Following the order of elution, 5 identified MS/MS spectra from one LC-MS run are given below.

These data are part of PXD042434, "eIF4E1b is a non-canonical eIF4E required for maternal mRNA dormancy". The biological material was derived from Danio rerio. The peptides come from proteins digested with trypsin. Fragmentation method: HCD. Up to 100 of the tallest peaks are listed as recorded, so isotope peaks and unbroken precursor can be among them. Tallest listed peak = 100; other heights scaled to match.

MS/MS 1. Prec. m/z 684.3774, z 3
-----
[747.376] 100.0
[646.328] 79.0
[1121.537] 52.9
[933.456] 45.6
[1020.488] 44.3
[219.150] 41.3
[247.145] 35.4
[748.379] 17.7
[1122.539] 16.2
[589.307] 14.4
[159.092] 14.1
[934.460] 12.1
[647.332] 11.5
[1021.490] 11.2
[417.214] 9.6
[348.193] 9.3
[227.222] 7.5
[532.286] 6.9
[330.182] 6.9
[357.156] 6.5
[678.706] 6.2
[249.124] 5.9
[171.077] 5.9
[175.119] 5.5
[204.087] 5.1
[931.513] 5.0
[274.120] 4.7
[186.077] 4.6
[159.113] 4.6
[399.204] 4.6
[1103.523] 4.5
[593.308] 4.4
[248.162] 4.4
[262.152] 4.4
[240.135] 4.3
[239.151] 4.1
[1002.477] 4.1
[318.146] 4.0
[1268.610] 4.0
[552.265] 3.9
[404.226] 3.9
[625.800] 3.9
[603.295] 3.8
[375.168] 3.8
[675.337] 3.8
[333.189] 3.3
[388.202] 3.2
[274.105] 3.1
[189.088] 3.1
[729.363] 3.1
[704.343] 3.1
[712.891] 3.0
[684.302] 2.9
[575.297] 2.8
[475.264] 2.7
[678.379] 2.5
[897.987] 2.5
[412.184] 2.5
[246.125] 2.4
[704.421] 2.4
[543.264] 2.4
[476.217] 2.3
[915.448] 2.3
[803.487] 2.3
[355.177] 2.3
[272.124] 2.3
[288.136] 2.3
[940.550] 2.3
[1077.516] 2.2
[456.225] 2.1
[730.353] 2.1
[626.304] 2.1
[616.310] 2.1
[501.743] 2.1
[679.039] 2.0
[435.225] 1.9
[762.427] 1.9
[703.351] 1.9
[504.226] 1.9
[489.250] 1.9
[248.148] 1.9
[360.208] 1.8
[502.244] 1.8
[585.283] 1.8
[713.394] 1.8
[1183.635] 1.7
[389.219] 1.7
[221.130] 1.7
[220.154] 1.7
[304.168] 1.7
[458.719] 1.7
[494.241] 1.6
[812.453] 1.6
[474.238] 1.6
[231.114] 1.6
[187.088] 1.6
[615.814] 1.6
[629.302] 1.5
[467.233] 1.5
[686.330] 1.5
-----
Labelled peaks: [(248.162, "y2 +TK"), (704.421, "y6"), (803.487, "y7 +V"), (940.550, "y8 +H"), (1183.635, "y10 +NE"), (712.891, "y12^2 +LQ"), (762.427, "y13^2 +V"), (897.987, "y16^2 +GDV"), (239.151, "b2-H2O"), (240.135, "b2-NH3"), (412.184, "b4-NH3"), (615.814, "b11-H2O^2"), (616.310, "b11-NH3^2"), (678.379, "prec-H2O^3"), (678.706, "prec-NH3^3"), (679.039, "prec-NH3^3 isotope"), (713.394, "y12^2 isotope")]
Possible peptides: {"QKGDVVLQNEHVIETLTK": "90%"}
Theoretical neutral mass: 2050.1059 Da | Mass error: +2.2 ppm | Share of listed intensity explained: 6% | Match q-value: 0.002 | Protein's organism: Danio rerio | Stretches of unproven order: Q1-K2, G3-V5, L7-Q8, N9-E10, I13-L16, T17-K18
Another precursor seems to contribute: VFTSWTGGGAAASR/2 at m/z 684.34, with y1 175.119, b2 247.145, y2 262.152, y3 333.189, b3 348.193, y4 404.226, b4 435.225, y5 475.264, y6 532.286, y7 589.307, y8 646.328, y9 747.376, y10 933.456, y11 1020.488, y12 1121.537, y13 1268.610

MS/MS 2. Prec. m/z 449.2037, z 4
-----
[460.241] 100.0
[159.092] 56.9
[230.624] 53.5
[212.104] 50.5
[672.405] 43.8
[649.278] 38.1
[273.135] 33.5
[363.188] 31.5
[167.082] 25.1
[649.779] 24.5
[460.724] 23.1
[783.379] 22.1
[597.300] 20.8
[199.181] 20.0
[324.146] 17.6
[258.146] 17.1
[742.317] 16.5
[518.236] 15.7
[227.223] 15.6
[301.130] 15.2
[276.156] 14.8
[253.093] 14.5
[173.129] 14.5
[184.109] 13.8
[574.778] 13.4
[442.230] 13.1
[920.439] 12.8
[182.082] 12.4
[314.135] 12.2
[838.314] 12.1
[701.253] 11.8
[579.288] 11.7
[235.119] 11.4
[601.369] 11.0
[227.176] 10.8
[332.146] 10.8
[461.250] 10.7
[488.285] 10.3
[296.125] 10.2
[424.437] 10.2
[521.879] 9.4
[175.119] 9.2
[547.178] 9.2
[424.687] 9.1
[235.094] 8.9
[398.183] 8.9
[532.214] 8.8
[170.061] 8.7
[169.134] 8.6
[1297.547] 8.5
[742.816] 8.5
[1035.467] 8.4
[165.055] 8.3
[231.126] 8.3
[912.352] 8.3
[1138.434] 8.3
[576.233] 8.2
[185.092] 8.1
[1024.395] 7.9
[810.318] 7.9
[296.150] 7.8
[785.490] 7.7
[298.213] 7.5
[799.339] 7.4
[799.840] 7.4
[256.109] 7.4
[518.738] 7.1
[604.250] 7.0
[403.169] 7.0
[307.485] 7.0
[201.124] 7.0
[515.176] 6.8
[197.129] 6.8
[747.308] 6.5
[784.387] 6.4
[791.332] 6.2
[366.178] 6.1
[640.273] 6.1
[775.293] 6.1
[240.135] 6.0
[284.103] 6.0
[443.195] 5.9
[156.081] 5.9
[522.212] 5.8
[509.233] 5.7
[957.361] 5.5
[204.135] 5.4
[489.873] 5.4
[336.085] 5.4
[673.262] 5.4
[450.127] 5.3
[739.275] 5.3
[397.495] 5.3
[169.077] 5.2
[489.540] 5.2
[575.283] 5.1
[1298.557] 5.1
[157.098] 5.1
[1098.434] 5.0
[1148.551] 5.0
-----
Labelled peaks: [(276.156, "y2 +EK"), (363.188, "y3 +S"), (460.241, "y4 +P"), (230.624, "y4^2"), (597.300, "y5 +H"), (783.379, "y6 +W"), (920.439, "y7 +H"), (460.724, "y7^2"), (307.485, "y7^3"), (1035.467, "y8 +D"), (518.236, "y8^2"), (1148.551, "y9 +L"), (574.778, "y9^2"), (1297.547, "y10 +C[+45.9877]"), (649.278, "y10^2"), (742.317, "y11^2 +W"), (799.339, "y12^2 +N"), (424.437, "y13^4 +P"), (197.129, "b2 +VP"), (258.146, "y2-H2O"), (442.230, "y4-H2O"), (579.288, "y5-H2O"), (509.233, "y8-H2O^2"), (640.273, "y10-H2O^2"), (169.134, "a2"), (157.098, "int(PS-CO)"), (167.082, "int(PS-H2O)"), (184.109, "int(PN-CO)"), (185.092, "int(PS)"), (212.104, "int(PN)"), (235.119, "int(HP)"), (253.093, "int(DH)"), (273.135, "int(NW-CO)"), (296.125, "int(PSE-H2O)"), (296.150, "int(HW-CO)"), (301.130, "int(NW)"), (314.135, "int(PSE)"), (324.146, "int(HW)"), (336.085, "int(WC[+45.9877])"), (366.178, "int(LDH)"), (398.183, "int(PNW)"), (450.127, "int(NWC[+45.9877])"), (515.176, "int(C[+45.9877]LDH)"), (547.178, "int(PNWC[+45.9877])"), (576.233, "int(DHWH)"), (775.293, "int(PNWC[+45.9877]LD)"), (159.092, "imm W"), (231.126, "y4^2 isotope"), (424.687, "y13^4 isotope"), (518.738, "y8^2 isotope"), (575.283, "y9^2 isotope"), (649.779, "y10^2 isotope"), (742.816, "y11^2 isotope"), (784.387, "y6 isotope"), (799.840, "y12^2 isotope"), (1298.557, "y10 isotope")]
Possible peptides: {"VPNWC[+45.9877]LDHWHPSEK": "90%"}
Protein's organism: Danio rerio

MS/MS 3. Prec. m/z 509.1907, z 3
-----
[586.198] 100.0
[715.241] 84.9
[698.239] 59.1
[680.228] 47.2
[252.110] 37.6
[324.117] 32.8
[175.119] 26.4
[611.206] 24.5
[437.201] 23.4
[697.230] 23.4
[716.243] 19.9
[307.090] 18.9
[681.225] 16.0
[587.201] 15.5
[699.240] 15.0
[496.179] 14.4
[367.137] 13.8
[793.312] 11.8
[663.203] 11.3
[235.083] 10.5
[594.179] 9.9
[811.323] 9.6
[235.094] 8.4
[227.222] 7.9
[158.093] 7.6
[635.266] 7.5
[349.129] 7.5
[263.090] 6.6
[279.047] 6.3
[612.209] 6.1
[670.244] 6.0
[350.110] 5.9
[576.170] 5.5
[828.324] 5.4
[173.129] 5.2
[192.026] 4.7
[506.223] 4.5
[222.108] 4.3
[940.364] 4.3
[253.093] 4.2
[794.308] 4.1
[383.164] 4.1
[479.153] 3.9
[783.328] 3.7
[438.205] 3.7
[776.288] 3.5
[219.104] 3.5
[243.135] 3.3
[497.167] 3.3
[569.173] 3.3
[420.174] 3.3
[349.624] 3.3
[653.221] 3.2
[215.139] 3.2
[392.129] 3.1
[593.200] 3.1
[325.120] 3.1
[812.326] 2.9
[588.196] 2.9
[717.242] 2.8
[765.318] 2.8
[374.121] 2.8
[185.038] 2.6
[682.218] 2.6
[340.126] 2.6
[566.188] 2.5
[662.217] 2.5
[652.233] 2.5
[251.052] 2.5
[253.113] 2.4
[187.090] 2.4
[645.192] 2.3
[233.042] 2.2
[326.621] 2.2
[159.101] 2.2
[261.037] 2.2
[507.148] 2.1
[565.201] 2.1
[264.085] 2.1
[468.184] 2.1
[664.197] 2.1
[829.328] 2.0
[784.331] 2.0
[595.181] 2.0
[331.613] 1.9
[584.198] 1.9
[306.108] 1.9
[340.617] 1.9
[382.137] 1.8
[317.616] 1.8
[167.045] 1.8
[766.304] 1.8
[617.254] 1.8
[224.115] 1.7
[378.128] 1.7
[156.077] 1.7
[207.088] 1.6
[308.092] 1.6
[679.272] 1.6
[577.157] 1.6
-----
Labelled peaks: [(175.119, "y1 +R"), (324.117, "y2 +C[+45.9877]"), (437.201, "y3 +L"), (219.104, "y3^2"), (586.198, "y4 +C[+45.9877]"), (715.241, "y5 +E"), (828.324, "y6 +L"), (252.110, "b2 +NH"), (367.137, "b3 +D"), (496.179, "b4 +E"), (611.206, "b5 +D"), (306.108, "b5^2"), (698.239, "b6 +S"), (349.624, "b6^2"), (811.323, "b7 +L"), (940.364, "b8 +E"), (158.093, "y1-NH3"), (307.090, "y2-NH3"), (420.174, "y3-NH3"), (569.173, "y4-NH3"), (697.230, "y5-H2O"), (235.083, "b2-NH3"), (349.129, "b3-H2O"), (350.110, "b3-NH3"), (479.153, "b4-NH3"), (593.200, "b5-H2O"), (594.179, "b5-NH3"), (680.228, "b6-H2O"), (340.617, "b6-H2O^2"), (793.312, "b7-H2O"), (224.115, "a2"), (468.184, "a4"), (670.244, "a6"), (783.328, "a7"), (215.139, "int(LE-CO)"), (235.094, "int(C[+45.9877]L-CO)"), (243.135, "int(LE)"), (251.052, "int(EC[+45.9877]-CO)"), (253.093, "int(HD)"), (261.037, "int(EC[+45.9877]-H2O)"), (263.090, "int(C[+45.9877]L)"), (279.047, "int(EC[+45.9877])"), (374.121, "int(LEC[+45.9877]-H2O)"), (382.137, "int(HDE)"), (392.129, "int(LEC[+45.9877])"), (497.167, "int(HDED)"), (253.113, "b2 isotope"), (308.092, "y2-NH3 isotope"), (325.120, "y2 isotope"), (438.205, "y3 isotope"), (587.201, "y4 isotope"), (595.181, "b5-NH3 isotope"), (612.209, "b5 isotope"), (699.240, "b6 isotope"), (716.243, "y5 isotope"), (717.242, "y5 2nd isotope"), (784.331, "a7 isotope"), (812.326, "b7 isotope"), (829.328, "y6 isotope")]
Possible peptides: {"NHDEDSLEC[+45.9877]LC[+45.9877]R": "90%"}
Protein's organism: Danio rerio

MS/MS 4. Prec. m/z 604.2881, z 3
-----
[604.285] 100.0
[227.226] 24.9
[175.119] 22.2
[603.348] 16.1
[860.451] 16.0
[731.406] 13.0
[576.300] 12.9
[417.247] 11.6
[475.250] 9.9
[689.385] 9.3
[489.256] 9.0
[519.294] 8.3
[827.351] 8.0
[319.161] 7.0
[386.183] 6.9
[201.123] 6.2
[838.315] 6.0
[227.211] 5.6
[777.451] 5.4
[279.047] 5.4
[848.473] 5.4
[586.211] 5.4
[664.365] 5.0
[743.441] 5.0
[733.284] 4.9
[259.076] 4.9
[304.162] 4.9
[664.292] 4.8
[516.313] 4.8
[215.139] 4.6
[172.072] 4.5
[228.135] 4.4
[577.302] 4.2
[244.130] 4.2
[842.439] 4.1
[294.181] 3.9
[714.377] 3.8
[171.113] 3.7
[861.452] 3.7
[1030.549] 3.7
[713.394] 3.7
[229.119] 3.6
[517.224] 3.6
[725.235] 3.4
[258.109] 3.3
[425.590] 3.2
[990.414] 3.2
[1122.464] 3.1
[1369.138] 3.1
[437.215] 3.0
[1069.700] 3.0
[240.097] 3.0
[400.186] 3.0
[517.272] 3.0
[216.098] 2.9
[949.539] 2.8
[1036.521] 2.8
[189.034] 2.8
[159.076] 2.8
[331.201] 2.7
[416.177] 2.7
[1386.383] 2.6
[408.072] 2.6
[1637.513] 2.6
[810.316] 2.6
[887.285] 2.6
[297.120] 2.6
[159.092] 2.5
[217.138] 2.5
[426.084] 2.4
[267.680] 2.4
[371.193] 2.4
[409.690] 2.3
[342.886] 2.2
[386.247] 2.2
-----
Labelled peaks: [(175.119, "y1 +R"), (304.162, "y2 +E"), (417.247, "y3 +L"), (516.313, "y4 +V"), (731.406, "y6 +QS"), (860.451, "y7 +E"), (1030.549, "y9 +GI"), (426.084, "b3 +EM[+15.9949]C[+45.9877]"), (838.315, "b7"), (713.394, "y6-H2O"), (714.377, "y6-NH3"), (842.439, "y7-H2O"), (259.076, "b2-H2O"), (408.072, "b3-H2O"), (810.316, "a7"), (604.285, "prec^3"), (371.193, "int(IEQ)"), (861.452, "y7 isotope")]
Possible peptides: {"EM[+15.9949]C[+45.9877]ELLGIEQSVLER": "90%"}
Protein's organism: Danio rerio
Another precursor seems to contribute: TFHMFYYMLTGVGDK/3 at m/z 603.95, with y3 319.161, b3 386.183, y5 475.250, b4 517.224, y6 576.300, b5 664.292, y7 689.385, b6 827.351, b7 990.414

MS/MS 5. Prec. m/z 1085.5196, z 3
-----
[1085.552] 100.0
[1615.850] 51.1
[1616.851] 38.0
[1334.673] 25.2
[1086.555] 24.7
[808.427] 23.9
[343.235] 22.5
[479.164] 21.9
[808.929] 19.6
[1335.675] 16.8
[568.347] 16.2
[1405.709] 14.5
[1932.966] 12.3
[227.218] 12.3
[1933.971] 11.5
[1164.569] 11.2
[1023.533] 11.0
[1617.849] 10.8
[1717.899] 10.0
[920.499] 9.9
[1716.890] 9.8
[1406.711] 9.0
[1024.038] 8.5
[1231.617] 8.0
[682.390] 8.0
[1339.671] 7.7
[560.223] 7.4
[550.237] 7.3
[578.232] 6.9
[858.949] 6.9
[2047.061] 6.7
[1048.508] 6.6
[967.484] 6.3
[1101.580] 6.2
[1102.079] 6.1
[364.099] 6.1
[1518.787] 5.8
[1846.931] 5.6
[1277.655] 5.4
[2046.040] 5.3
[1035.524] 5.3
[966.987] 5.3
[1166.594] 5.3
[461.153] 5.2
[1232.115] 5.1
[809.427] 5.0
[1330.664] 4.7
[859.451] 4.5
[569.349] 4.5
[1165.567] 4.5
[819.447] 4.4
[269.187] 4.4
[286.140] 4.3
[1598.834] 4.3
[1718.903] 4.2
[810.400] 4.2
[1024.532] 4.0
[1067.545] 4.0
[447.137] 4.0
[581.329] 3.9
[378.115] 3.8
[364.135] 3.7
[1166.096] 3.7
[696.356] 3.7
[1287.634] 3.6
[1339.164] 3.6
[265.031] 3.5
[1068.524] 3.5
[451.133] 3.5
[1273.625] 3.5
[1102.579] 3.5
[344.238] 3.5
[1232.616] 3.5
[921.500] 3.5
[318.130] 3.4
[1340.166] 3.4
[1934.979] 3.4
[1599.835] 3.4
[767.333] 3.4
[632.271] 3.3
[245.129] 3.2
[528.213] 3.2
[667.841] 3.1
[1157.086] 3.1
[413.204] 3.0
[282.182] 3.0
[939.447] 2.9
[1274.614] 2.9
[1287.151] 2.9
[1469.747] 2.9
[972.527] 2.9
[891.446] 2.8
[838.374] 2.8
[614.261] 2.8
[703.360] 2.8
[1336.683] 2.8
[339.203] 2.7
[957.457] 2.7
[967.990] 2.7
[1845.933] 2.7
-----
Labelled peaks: [(343.235, "y3 +PVK"), (568.347, "y5 +PQ"), (682.390, "y6 +N"), (819.447, "y7 +H"), (920.499, "y8 +T"), (1035.524, "y9 +D"), (1164.569, "y10 +E"), (1277.655, "y11 +L"), (1334.673, "y12 +G"), (667.841, "y12^2"), (1405.709, "y13 +A"), (703.360, "y13^2"), (1518.787, "y14 +L"), (1615.850, "y15 +P"), (808.427, "y15^2"), (1716.890, "y16 +T"), (858.949, "y16^2"), (1845.933, "y17 +E"), (1932.966, "y18 +S"), (966.987, "y18^2"), (2046.040, "y19 +L"), (1023.533, "y19^2"), (1101.580, "y21^2 +GV"), (1166.096, "y22^2 +E"), (1231.617, "y23^2 +M"), (1339.164, "y25^2 +SQ"), (364.135, "b3 +TLC[+45.9877]"), (479.164, "b4 +D"), (578.232, "b5 +V"), (1598.834, "y15-NH3"), (1157.086, "y22-H2O^2"), (1330.664, "y25-NH3^2"), (461.153, "b4-H2O"), (560.223, "b5-H2O"), (550.237, "a5"), (265.031, "int(C[+45.9877]D)"), (282.182, "int(PLA)"), (286.140, "int(EGV)"), (318.130, "int(SET)"), (339.203, "int(PLAG)"), (364.099, "int(C[+45.9877]DV)"), (378.115, "int(LC[+45.9877]D)"), (451.133, "int(C[+45.9877]DVS)"), (581.329, "int(PLAGLE)"), (344.238, "y3 isotope"), (569.349, "y5 isotope"), (808.929, "y15^2 isotope"), (809.427, "y15^2 2nd isotope"), (859.451, "y16^2 isotope"), (921.500, "y8 isotope"), (967.484, "y18^2 isotope"), (967.990, "y18^2 2nd isotope"), (1024.038, "y19^2 isotope"), (1024.532, "y19^2 2nd isotope"), (1102.079, "y21^2 isotope"), (1102.579, "y21^2 2nd isotope"), (1165.567, "y10 isotope"), (1166.594, "y22^2 isotope"), (1232.115, "y23^2 isotope"), (1232.616, "y23^2 2nd isotope"), (1335.675, "y12 isotope"), (1336.683, "y12 2nd isotope"), (1339.671, "y25^2 isotope"), (1340.166, "y25^2 2nd isotope"), (1406.711, "y13 isotope"), (1599.835, "y15-NH3 isotope"), (1616.851, "y15 isotope"), (1617.849, "y15 2nd isotope"), (1717.899, "y16 isotope"), (1718.903, "y16 2nd isotope"), (1846.931, "y17 isotope"), (1933.971, "y18 isotope"), (1934.979, "y18 2nd isotope")]
Possible peptides: {"TLC[+45.9877]DVSQMEGVLSETPLAGLEDTHNPQPVK": "90%"}
Protein's organism: Danio rerio